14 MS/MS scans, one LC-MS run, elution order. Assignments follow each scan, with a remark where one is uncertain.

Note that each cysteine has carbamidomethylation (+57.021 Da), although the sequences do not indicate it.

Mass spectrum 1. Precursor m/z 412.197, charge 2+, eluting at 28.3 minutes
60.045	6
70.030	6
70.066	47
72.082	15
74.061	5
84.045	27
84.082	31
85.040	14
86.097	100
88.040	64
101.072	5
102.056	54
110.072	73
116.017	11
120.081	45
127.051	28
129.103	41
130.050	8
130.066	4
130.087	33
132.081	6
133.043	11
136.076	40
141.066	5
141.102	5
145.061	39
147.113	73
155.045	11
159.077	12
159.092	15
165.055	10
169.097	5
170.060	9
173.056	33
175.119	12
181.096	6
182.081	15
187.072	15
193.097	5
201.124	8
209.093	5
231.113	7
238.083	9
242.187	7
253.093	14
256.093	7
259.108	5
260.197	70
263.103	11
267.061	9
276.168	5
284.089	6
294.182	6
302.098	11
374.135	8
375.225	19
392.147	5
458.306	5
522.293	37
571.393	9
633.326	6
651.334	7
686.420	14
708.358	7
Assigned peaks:
mz,ion
147.113,y_1 +K
294.182,y_2 +F
522.293,y_4 +LD
651.334,y_5 +E
708.358,y_6 +G
173.056,b_2 +DG
302.098,b_3 +E
129.103,y_1-H2O
130.087,y_1-NH3
633.326,y_5-H2O
155.045,b_2-H2O
284.089,b_3-H2O
88.040,a_1
145.061,a_2
84.045,immonium E-H2O
84.082,immonium K-NH3
86.097,immonium L/I
102.056,immonium E
120.081,immonium F
Candidate: DGELDFK (secure, 98%)
Chemical formula: C36H54N8O14
Intensity explained: 51%
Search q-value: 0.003

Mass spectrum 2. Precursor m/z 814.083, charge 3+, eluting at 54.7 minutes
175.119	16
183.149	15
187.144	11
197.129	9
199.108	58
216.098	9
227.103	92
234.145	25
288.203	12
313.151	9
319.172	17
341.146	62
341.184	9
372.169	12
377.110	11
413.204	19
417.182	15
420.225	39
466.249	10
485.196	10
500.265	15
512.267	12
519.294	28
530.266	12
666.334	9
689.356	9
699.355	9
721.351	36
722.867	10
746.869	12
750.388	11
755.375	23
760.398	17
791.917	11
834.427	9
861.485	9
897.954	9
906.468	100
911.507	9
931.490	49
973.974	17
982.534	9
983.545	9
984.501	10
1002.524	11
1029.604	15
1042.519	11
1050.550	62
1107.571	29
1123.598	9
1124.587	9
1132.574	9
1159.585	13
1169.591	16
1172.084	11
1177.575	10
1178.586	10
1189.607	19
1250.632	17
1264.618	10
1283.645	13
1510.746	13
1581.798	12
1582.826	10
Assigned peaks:
mz,ion
234.145,y_2 +SK
420.225,y_3 +W
519.294,y_4 +V
721.351,y_6 +SD
931.490,y_8 +PI
466.249,y_8++
1132.574,y_10 +SN
1050.550,y_19++
1107.571,y_20++ +N
1172.084,y_21++ +E
227.103,b_2 +PE
341.146,b_3 +N
750.388,b_7
1123.598,b_10 +PLY
755.375,b_14++
689.356,b_13-H2O++
746.869,b_14-NH3++
199.108,a_2
313.151,a_3
413.204,int. PISD
Candidate: PENPGVRPLYQGSNPISDVWSK (secure, 99%)
Chemical formula: C109H166N30O34
Intensity explained: 50%
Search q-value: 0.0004

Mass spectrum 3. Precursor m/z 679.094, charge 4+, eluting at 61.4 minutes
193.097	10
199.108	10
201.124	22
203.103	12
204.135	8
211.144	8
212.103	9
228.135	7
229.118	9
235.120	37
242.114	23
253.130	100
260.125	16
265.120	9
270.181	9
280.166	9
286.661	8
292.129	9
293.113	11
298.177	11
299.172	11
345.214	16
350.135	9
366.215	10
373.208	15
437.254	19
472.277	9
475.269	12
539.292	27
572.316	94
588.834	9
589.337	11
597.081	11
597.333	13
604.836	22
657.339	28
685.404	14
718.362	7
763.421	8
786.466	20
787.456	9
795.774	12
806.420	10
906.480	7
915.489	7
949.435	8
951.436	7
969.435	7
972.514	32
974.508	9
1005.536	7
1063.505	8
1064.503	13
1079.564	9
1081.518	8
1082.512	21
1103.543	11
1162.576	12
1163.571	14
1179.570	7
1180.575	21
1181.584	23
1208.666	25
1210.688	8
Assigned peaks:
mz,ion
475.269,y_4
572.316,y_5 +P
286.661,y_5++
685.404,y_6 +L
915.489,y_8 +ET
972.514,y_9 +G
1103.543,y_10 +M
299.172,b_3 +GLQ
763.421,b_7
1081.518,b_10 +ACS
1180.575,b_11 +V
373.208,b_7-H2O++
1063.505,b_10-H2O
1064.503,b_10-NH3
1162.576,b_11-H2O
1163.571,b_11-NH3
280.166,int. PSL-H2O
298.177,int. PSL
1082.512,b_10 iso1
1181.584,b_11 iso1
Candidate: GLQVVEHACSVPSLMMGETLPNVSR with an M+2 precursor (probable, 90%)
Chemical formula: C114H191N33O37S3
Intensity explained: 35%
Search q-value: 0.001

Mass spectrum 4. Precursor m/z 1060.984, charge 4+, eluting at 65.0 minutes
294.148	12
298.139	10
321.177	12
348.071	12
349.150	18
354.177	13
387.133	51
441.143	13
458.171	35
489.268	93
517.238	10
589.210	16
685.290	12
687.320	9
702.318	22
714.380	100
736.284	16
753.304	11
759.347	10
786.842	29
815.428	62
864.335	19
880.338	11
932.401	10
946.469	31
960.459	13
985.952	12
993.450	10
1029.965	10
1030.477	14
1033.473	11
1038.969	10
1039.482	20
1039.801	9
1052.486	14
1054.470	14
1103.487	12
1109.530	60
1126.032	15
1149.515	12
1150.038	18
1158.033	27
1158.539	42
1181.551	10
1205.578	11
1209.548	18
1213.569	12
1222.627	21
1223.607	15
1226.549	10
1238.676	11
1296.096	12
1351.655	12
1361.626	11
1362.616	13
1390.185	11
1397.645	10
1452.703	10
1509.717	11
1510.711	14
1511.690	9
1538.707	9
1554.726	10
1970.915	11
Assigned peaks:
mz,ion
321.177,y_3 +SSK
489.268,y_5 +PA
714.380,y_7 +PQ
815.428,y_8 +T
946.469,y_9 +M
1109.530,y_10 +Y
1222.627,y_11 +I
1351.655,y_12 +E
1452.703,y_13 +T
1509.717,y_14 +G
349.150,b_3 +AYN
517.238,b_5 +PA
702.318,b_7 +GQ
759.347,b_8 +G
993.450,b_10 +SF
1205.578,y_11-NH3
685.290,b_7-NH3
354.177,int. PAGQ
1510.711,y_14 iso1
Candidate: AYNPAGQGSFDTNSCNTIQNAYNAGLGTEIYMTPQPASSK with an M+2 precursor (uncertain, 55%); alternatively AYNPAGQGSFDTN[Deamidated]SCNTIQNAYNAGLGTEIYMTPQPASSK with an M+1 precursor (outside chance, 10%); alternatively AYNPAGQGSFDTNSCN[Deamidated]TIQNAYNAGLGTEIYMTPQPASSK with an M+1 precursor (outside chance, 10%); alternatively AYNPAGQGSFDTNSCNTIQN[Deamidated]AYNAGLGTEIYMTPQPASSK with an M+1 precursor (outside chance, 5%)
The extra dalton could be deamidation or an isotope peak.

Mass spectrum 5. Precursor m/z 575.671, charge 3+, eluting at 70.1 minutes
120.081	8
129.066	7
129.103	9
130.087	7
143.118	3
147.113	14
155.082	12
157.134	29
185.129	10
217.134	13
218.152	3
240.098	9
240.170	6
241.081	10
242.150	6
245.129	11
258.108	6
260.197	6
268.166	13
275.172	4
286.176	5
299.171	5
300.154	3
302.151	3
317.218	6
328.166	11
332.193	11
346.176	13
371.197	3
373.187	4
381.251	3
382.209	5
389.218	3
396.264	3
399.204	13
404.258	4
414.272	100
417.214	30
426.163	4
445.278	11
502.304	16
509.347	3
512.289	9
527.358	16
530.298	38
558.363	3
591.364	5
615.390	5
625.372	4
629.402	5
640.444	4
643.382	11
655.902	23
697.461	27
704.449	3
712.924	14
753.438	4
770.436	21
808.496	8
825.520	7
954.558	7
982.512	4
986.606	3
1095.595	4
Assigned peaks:
mz,ion
147.113,y_1 +K
260.197,y_2 +I
317.218,y_3 +G
414.272,y_4 +P
527.358,y_5 +I
640.444,y_6 +I
697.461,y_7 +G
825.520,y_8 +Q
954.558,y_9 +E
245.129,b_2 +PF
346.176,b_3 +T
417.214,b_4 +A
530.298,b_5 +L
643.382,b_6 +L
129.103,y_1-H2O
130.087,y_1-NH3
396.264,y_4-H2O
808.496,y_8-NH3
328.166,b_3-H2O
399.204,b_4-H2O
512.289,b_5-H2O
625.372,b_6-H2O
753.438,b_7-H2O
217.134,a_2
389.218,a_4
502.304,a_5
615.390,a_6
155.082,int. PG
157.134,int. AL-CO
185.129,int. AL
240.098,int. QE-H2O
242.150,int. LQ
258.108,int. QE
268.166,int. IPG
286.176,int. TAL
299.171,int. QGI
381.251,int. GIIP
120.081,immonium F
Candidate: PFTALLQEQGIIPGIK (secure, 99%)
Chemical formula: C81H133N19O22
Intensity explained: 75%
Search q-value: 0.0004

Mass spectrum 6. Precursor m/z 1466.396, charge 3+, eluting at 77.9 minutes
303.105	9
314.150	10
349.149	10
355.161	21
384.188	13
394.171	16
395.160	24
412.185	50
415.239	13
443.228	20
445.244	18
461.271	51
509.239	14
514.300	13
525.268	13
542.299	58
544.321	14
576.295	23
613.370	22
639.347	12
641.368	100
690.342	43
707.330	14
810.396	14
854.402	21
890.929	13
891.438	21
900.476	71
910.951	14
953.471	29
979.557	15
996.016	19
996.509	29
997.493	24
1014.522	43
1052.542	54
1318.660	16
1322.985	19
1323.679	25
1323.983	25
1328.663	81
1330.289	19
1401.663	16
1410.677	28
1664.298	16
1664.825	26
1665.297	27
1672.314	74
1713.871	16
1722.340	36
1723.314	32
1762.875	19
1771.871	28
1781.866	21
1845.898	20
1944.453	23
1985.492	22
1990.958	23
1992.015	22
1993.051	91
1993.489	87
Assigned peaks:
mz,ion
461.271,y_4
576.295,y_5 +D
690.342,y_6 +N
900.476,y_8 +PI
1014.522,y_9 +N
1401.663,y_12 +CQV
890.929,y_15++ +HLE
996.016,y_17++ +PI
1672.314,y_30++
412.185,b_4
509.239,b_5 +P
707.330,b_7 +PT
854.402,b_8 +F
953.471,b_9 +V
1052.542,b_10 +V
996.509,y_9-H2O
997.493,y_9-NH3
1762.875,y_15-H2O
394.171,b_4-H2O
395.160,b_4-NH3
384.188,a_4
355.161,int. PQE
443.228,int. PPTF
445.244,int. PTFV
525.268,int. PLQAD
542.299,int. PPTFV
641.368,int. PPTFVV
891.438,y_15++ iso1
Candidate: GPQEPPTFVVPLQADLGDVEEGEPIHLECQVNPINDNSLK with an M+2 precursor (favoured, 75%); alternatively GPQEPPTFVVPLQ[Deamidated]ADLGDVEEGEPIHLECQVNPINDNSLK with an M+1 precursor (outside chance, 10%)
The extra dalton could be deamidation or an isotope peak.

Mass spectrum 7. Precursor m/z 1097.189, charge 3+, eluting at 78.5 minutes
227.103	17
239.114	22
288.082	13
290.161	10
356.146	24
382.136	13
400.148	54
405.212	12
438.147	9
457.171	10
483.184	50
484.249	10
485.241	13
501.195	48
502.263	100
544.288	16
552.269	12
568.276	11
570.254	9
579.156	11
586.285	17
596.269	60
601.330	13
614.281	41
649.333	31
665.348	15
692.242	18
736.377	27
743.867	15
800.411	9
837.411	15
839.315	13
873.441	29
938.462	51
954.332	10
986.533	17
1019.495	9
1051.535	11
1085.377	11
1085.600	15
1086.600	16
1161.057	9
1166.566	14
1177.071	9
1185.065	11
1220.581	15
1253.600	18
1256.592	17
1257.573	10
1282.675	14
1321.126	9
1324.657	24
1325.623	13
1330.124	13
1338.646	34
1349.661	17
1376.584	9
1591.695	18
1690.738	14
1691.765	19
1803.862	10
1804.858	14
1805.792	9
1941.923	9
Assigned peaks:
mz,ion
544.288,y_5
1376.584,y_12
1591.695,y_14 +SQ
1690.738,y_15 +V
1803.862,y_16 +I
1161.057,y_21++
1338.646,y_24++ +PEE
400.148,b_3 +MMH
501.195,b_4 +T
614.281,b_5 +I
1349.661,b_12
743.867,b_13++ +H
800.411,b_14++ +I
1330.124,y_24-NH3++
382.136,b_3-H2O
483.184,b_4-H2O
596.269,b_5-H2O
586.285,a_5
356.146,int. PEE
552.269,int. PEEPV
665.348,int. PEEPVL
1804.858,y_16 iso1
Candidate: MMHTIPEEPVLAHIVSQMENESNQHVAAF (probable, 90%)
Chemical formula: C142H221N39O45S3
Intensity explained: 41%
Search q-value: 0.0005

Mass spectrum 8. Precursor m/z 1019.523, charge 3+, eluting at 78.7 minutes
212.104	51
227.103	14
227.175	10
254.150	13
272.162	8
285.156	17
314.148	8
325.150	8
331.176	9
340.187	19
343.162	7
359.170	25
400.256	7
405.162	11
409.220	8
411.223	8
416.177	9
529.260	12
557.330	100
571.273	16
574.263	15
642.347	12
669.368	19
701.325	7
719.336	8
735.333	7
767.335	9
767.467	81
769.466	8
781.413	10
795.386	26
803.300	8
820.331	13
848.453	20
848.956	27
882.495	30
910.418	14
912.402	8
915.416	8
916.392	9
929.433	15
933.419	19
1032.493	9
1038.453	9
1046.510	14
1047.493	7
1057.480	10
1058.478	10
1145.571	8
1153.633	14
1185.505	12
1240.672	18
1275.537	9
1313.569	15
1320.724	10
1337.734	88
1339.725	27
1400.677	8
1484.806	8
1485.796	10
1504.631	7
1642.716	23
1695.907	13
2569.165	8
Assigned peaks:
mz,ion
557.330,y_5
767.467,y_7 +PI
882.495,y_8 +D
1240.672,y_12
1337.734,y_13 +P
669.368,y_13++
1484.806,y_14 +F
1695.907,y_16 +PN
848.453,y_16++
227.175,b_2 +LI
642.347,b_6
933.419,b_8 +CM
1046.510,b_9 +L
1145.571,b_10 +V
411.223,b_4-H2O
915.416,b_8-H2O
916.392,b_8-NH3
212.104,int. PN
227.103,int. PE
254.150,int. GTI-H2O
272.162,int. GTI
340.187,int. IPE
343.162,int. PSGT
359.170,int. PNF
405.162,int. CML
416.177,int. DSNV
571.273,int. PSGTID
848.956,y_16++ iso1
Candidate: LIDSNVCMLVGSAPNFPSGTIDPIPEIAK with an M+1 precursor (probable, 90%)
Chemical formula: C135H219N33O43S2
Intensity explained: 62%
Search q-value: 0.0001

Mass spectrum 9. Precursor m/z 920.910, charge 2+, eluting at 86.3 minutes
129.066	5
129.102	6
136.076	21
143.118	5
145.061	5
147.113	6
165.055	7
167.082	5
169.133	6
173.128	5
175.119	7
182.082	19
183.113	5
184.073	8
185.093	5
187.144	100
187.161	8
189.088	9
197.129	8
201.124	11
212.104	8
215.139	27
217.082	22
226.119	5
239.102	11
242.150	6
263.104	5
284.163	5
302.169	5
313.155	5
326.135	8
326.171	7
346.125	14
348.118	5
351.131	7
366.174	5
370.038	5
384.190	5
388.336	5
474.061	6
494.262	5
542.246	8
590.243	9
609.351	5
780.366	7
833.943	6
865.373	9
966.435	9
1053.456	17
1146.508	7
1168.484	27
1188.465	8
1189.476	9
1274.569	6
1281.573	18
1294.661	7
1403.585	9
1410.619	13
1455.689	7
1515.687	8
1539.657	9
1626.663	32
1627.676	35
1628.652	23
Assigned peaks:
mz,ion
182.082,y_1 +Y
239.102,y_2 +G
326.135,y_3 +S
590.243,y_5 +E[Cation:Na]L
865.373,y_7 +FQ
966.435,y_8 +T
1053.456,y_9 +S
1168.484,y_10 +D
1281.573,y_11 +L
1410.619,y_12 +E
1539.657,y_13 +E
1626.663,y_14 +S
215.139,b_2 +TI
302.169,b_3 +S
1515.687,b_13
197.129,b_2-H2O
284.163,b_3-H2O
542.246,b_5-H2O
187.144,a_2
145.061,int. SG
173.128,int. IS-CO
183.113,int. IS-H2O
189.088,int. ST
201.124,int. IS
217.082,int. SE
346.125,int. SEE
136.076,immonium Y
1627.676,y_14 iso1
Candidate: TISEELDSTFQELSGY, carrying a sodium ion in place of a proton (+21.982 Da) at an undetermined site (probable, 90%)

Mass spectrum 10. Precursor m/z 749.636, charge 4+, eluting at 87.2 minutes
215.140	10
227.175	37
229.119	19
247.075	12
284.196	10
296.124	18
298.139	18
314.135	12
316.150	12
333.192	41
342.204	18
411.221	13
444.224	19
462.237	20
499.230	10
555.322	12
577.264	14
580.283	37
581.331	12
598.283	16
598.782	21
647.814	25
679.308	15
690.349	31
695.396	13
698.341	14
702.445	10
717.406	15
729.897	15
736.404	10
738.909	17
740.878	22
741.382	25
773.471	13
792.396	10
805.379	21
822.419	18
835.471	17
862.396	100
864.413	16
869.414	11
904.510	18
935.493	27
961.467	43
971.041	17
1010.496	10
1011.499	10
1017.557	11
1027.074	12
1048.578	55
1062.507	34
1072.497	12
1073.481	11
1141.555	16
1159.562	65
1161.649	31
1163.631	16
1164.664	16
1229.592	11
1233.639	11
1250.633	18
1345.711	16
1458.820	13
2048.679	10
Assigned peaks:
mz,ion
333.192,y_2 +WK
462.237,y_3 +E
577.264,y_4 +D
690.349,y_5 +L
805.379,y_6 +D
862.396,y_7 +G
961.467,y_8 +V
1062.507,y_9 +T
1159.562,y_10 +P
580.283,y_10++
227.175,b_2 +LL
342.204,b_3 +D
555.322,b_5 +NV
935.493,b_9
1048.578,b_10 +I
1161.649,b_11 +L
581.331,b_11++
695.396,b_13++ +LD
738.909,b_14++ +S
444.224,y_3-H2O
1141.555,y_10-H2O
1458.820,b_14-H2O
729.897,b_14-H2O++
229.119,int. LD
247.075,int. MD
284.196,int. GIL
296.124,int. DPT-H2O
298.139,int. LDS-H2O
314.135,int. DPT
316.150,int. LDS
Candidate: LLDNVSVHGILLDSIMDPTVGDLDEWK with an M+1 precursor (secure, 99%)
Chemical formula: C133H212N32O44S
Intensity explained: 62%
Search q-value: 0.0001

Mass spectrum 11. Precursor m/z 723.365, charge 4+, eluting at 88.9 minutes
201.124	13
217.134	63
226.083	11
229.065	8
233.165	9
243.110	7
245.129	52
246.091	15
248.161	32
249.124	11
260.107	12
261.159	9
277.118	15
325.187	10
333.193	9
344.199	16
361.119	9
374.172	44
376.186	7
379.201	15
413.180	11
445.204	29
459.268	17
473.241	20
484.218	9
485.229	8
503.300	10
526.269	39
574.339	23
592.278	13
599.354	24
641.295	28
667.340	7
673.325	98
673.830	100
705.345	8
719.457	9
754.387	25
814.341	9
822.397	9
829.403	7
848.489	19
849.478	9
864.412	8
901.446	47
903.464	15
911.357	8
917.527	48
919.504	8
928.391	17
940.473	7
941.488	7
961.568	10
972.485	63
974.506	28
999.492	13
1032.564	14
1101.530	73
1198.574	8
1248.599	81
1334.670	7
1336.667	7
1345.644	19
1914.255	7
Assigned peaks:
mz,ion
333.193,y_2 +WK
503.300,y_4 +GI
574.339,y_5 +A
917.527,y_8 +PFV
459.268,y_8++
1032.564,y_9 +D
1334.670,y_12 +NST
246.091,b_2 +NM
361.119,b_3 +D
814.341,b_7
928.391,b_8 +N
229.065,b_2-NH3
911.357,b_8-NH3
Candidate: NMDPLNENVVGLMQNSTDPFVAGIWK with an M+1 precursor (probable, 85%)
Chemical formula: C127H197N33O40S2
Intensity explained: 14%
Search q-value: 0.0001

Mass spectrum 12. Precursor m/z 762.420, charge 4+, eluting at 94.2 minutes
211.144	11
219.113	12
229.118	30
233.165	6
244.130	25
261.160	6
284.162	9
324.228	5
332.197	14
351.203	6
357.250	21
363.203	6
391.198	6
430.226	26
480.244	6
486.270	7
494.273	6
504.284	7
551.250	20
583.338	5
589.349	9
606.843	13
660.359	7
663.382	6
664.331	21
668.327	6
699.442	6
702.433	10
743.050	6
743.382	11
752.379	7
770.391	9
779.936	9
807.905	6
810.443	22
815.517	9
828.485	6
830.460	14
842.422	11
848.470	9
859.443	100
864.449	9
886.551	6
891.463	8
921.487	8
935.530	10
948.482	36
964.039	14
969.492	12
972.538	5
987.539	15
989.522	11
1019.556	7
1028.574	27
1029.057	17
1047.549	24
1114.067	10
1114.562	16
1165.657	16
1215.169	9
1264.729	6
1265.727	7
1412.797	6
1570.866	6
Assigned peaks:
mz,ion
859.443,y_8
430.226,y_8++
987.539,y_9 +K
494.273,y_9++
807.905,y_16++
864.449,y_17++ +L
989.522,y_19++ +HI
1215.169,y_23++
810.443,y_23+++
244.130,b_3 +TAA
391.198,b_4 +F
504.284,b_5 +L
842.422,y_8-NH3
486.270,b_5-H2O
363.203,a_4
324.228,int. LLP
332.197,int. AFL
589.349,int. PIIQH
702.433,int. PIIQHI
Candidate: TAAFLLPIIQHILAGGPDMVKPPAFTNGR with an M+1 precursor (outside chance, 35%); alternatively TAAFLLPIIQ[Deamidated]HILAGGPDMVKPPAFTNGR (outside chance, 30%)
The extra dalton could be deamidation or an isotope peak.

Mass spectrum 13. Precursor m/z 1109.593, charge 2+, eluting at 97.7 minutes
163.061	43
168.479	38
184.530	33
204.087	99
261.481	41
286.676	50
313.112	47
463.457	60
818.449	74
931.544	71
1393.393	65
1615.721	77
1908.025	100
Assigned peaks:
mz,ion
818.449,y_8
931.544,y_9 +L
313.112,b_3-H2O
Candidate: NSEPEFENIILLVASTELAK with an M+1 precursor (uncertain, 60%)

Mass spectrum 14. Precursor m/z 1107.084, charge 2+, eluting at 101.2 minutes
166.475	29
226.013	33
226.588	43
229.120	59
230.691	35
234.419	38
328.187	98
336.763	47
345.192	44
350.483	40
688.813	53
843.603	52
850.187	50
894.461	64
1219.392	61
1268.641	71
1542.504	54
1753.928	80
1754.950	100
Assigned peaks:
mz,ion
894.461,y_7
1268.641,y_10 +NIF
1753.928,y_15
229.120,b_2 +ID
328.187,b_3 +V
Candidate: IDVMPAGFINIFLNTDYLR with an M+1 precursor (favoured, 75%)

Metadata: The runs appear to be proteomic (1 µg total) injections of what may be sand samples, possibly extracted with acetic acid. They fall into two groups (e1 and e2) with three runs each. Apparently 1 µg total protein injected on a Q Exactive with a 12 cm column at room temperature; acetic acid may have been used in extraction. Cleavage enzyme: trypsin. Which fragmentation method? HCD.